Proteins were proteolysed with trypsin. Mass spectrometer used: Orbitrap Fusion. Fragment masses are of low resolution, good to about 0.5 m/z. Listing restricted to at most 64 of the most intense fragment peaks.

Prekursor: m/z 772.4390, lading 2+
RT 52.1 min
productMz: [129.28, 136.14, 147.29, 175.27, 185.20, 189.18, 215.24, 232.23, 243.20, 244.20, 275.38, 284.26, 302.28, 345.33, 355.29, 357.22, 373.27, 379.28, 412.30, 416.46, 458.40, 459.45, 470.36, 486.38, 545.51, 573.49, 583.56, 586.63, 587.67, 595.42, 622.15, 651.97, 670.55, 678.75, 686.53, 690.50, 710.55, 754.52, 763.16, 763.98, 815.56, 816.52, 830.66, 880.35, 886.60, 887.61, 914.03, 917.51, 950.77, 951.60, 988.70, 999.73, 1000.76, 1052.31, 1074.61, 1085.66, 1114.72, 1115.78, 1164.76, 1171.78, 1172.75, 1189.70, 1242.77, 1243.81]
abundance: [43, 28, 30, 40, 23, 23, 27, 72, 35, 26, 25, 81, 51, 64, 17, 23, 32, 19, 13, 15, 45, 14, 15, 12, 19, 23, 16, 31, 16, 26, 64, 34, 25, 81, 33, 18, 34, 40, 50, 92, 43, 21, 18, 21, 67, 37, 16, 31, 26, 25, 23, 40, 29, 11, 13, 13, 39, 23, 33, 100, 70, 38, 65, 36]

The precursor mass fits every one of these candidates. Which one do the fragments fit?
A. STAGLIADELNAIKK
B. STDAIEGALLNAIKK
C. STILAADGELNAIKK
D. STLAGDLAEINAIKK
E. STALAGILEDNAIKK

The peptide is STLAGDLAEINAIKK (D).

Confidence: 0.99
Annotated peaks: 147.29 -> y1, 189.18 -> b2, 275.38 -> y2, 284.26 -> b3-H2O, 302.28 -> b3, 345.33 -> a4, 355.29 -> b4-H2O, 373.27 -> b4, 412.30 -> b5-H2O, 573.49 -> y5, 586.63 -> y11^2, 622.15 -> y12^2, 678.75 -> y13^2, 686.53 -> y6, 763.16 -> precursor-H2O^2, 815.56 -> y7, 816.52 -> y7+i, 886.60 -> y8, 887.61 -> y8+i, 999.73 -> y9, 1000.76 -> y9+i, 1085.66 -> b11, 1114.72 -> y10, 1115.78 -> y10+i, 1171.78 -> y11, 1172.75 -> y11+i, 1242.77 -> y12, 1243.81 -> y12+i